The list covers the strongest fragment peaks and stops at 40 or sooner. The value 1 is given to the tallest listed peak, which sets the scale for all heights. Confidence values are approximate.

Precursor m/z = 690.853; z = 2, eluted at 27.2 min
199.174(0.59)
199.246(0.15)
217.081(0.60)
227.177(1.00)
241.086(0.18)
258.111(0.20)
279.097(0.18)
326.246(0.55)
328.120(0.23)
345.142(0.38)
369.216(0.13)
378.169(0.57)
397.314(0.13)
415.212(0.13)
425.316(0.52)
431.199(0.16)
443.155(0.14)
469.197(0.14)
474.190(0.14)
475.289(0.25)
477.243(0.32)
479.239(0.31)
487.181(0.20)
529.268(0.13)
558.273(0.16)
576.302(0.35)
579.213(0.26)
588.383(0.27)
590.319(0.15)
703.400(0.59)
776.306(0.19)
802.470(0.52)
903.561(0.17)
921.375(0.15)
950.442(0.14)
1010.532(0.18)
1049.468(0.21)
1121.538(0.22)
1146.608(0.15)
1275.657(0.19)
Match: IIVVYDVTDQES
Conf.: high
Mods: none
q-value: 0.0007
Neutral mass: 1379.691 Da
Order not shown by the fragments: T8-Q10
Marked peaks:
| m/z | ion |
|---|---|
| 217.081 | y2-H2O |
| 227.177 | b2 |
| 258.111 | QE internal |
| 279.097 | YD internal |
| 326.246 | b3 |
| 345.142 | y3-H2O |
| 378.169 | VYD internal |
| 397.314 | a4 |
| 425.316 | b4 |
| 474.190 | TDQE internal |
| 475.289 | IVVY internal |
| 477.243 | VVYD internal |
| 588.383 | b5 |
| 703.400 | b6 |
| 776.306 | y7-NH3 |
| 802.470 | b7 |
| 1146.608 | b10 |
| 1275.657 | b11 |

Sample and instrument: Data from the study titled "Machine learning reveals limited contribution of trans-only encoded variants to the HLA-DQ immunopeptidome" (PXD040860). The analysed material came from Homo sapiens. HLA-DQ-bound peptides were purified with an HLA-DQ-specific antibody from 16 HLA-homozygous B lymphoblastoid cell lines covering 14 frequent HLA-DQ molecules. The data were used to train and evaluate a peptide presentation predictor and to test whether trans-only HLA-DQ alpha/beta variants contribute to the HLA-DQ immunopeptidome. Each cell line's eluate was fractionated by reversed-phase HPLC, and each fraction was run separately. Sample conditions: run type: fraction series; strain: IHW09063; material: HLA-homozygous B lymphoblastoid cells; medium: RPMI with 15% fetal bovine serum and sodium pyruvate; extract: HLA-DQ-bound peptides (SPVL3 antibody affinity eluate); fraction: RP-HPLC fraction 21. The peptides went into the measurement without being digested by a protease. Measured on TripleTOF 5600.